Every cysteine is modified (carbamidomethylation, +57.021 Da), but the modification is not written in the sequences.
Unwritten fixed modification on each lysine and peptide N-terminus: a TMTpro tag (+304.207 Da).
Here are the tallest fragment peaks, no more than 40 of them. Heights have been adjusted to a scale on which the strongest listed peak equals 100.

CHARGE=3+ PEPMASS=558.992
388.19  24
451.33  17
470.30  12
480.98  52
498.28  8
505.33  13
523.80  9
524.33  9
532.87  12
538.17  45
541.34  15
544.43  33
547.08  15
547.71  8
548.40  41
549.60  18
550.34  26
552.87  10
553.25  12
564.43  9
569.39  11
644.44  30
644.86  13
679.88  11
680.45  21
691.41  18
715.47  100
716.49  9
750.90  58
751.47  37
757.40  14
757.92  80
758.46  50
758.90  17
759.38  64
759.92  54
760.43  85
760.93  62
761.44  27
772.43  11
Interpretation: TVWIRPTEAAAR
Chance of being right: 99%
Share of listed intensity explained: 27%
Backbone bonds with an ion: 6 of 11
Species: Streptomyces formicae
Residues whose order the peaks leave open: T1-V2, I4-R5, P6-E8
What each peak is: 388.19 (y4), 480.98 (b5++), 505.33 (b2), 553.25 (precursor-H2O+++), 644.44 (b8++), 679.88 (b9++), 691.41 (b3), 715.47 (y7 or b10++), 750.90 (b11++)

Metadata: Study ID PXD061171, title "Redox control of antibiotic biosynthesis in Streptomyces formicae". The biological material was derived from Streptomyces formicae. Recorded for this sample: material: whole-cell biomass; medium: SFM agar; time: 5 days growth. The proteins underwent trypsin digestion. Spectra from Orbitrap Eclipse, fragmentation method CID. Fragment tolerance: 0.5 m/z.